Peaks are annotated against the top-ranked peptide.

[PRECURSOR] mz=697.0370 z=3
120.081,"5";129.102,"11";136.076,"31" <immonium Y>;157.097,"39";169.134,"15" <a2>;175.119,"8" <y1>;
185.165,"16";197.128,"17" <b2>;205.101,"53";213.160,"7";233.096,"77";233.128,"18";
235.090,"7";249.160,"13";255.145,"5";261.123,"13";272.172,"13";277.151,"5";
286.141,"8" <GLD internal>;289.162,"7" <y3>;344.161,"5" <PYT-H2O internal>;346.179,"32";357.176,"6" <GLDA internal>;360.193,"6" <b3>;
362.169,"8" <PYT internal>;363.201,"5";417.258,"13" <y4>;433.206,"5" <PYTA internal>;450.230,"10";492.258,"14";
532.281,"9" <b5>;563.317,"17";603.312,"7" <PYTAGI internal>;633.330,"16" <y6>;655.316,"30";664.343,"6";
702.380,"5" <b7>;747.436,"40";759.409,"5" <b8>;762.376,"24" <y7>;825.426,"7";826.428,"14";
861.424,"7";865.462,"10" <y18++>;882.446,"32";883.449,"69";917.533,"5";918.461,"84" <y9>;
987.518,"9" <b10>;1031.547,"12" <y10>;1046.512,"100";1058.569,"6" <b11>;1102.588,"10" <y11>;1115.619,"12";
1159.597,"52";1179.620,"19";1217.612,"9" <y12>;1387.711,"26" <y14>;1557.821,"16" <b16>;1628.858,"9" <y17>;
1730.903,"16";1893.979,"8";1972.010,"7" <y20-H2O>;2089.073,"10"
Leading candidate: VPYTAGIGLDAIGVETDKGGR
ID confidence: 99%
Theoretical neutral mass: 2088.0851 Da
Precursor error: +1.9 ppm
Bonds covered: 16 of 20
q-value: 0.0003
Neutral mass: 2088.089 Da

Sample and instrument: The sample is from Brachypodium distachyon. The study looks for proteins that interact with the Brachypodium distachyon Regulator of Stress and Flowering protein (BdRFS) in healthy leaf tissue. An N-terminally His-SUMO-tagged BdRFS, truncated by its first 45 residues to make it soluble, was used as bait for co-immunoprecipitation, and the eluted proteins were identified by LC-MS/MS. Sample conditions: material: leaf; health: healthy; extract: co-immunoprecipitation eluate, in-gel trypsin digest. For digestion, trypsin was used. Spectra were acquired on Q Exactive HF. Charge deconvolution was applied to those fragments whose charge was readable.